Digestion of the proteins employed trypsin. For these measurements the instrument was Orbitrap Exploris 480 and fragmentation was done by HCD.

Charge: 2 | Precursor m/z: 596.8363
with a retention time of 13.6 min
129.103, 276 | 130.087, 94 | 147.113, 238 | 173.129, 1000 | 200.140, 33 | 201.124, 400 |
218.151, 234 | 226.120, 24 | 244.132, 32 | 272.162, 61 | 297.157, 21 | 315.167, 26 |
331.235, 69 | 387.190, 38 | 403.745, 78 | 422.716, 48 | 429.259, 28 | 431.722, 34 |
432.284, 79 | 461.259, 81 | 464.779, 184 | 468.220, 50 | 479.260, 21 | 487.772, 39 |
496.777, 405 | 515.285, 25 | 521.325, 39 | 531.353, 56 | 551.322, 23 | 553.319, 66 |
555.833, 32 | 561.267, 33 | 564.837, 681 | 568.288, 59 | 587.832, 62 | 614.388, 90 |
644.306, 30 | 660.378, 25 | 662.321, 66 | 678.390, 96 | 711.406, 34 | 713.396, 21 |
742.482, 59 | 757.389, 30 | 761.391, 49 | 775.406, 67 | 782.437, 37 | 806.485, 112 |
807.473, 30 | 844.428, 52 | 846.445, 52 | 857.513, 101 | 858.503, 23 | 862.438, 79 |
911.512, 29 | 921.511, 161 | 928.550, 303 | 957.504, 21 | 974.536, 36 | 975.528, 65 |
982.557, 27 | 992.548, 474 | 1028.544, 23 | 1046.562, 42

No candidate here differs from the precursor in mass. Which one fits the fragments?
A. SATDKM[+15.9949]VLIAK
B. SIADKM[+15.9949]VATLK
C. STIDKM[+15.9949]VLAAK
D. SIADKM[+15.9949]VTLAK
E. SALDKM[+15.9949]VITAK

Option D.

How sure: 99%
Peak identities: 129.10 is y1-H2O | 130.09 is y1-NH3 | 147.11 is y1 | 173.13 is a2 | 200.14 is y2-H2O | 201.12 is b2 | 218.15 is y2 | 244.13 is int DK | 272.16 is b3 | 315.17 is int ADK | 331.24 is y3 | 387.19 is b4 | 403.75 is y7^2+ | 422.72 is b8-H2O^2+ | 429.26 is y8-CH4SO^2+ | 431.72 is b8^2+ | 432.28 is y4 | 461.26 is y8^2+ | 464.78 is y9-CH4SO^2+ | 479.26 is b9-H2O^2+ | 487.77 is y9-H2O^2+ | 496.78 is y9^2+ | 515.29 is b5 | 521.33 is y10-CH4SO^2+ | 531.35 is y5 | 553.32 is y10^2+ | 564.84 is precursor-CH4SO^2+ | 587.83 is precursor-H2O^2+ | 614.39 is y6-CH4SO | 644.31 is b6-H2O | 660.38 is y6-H2O | 662.32 is b6 | 678.39 is y6 | 742.48 is y7-CH4SO | 761.39 is b7 | 806.49 is y7 | 844.43 is b8-H2O | 857.51 is y8-CH4SO | 862.44 is b8 | 921.51 is y8 | 928.55 is y9-CH4SO | 957.50 is b9-H2O | 974.54 is y9-H2O | 975.53 is b9 | 982.56 is b10-CH4SO | 992.55 is y9 | 1028.54 is b10-H2O | 1046.56 is b10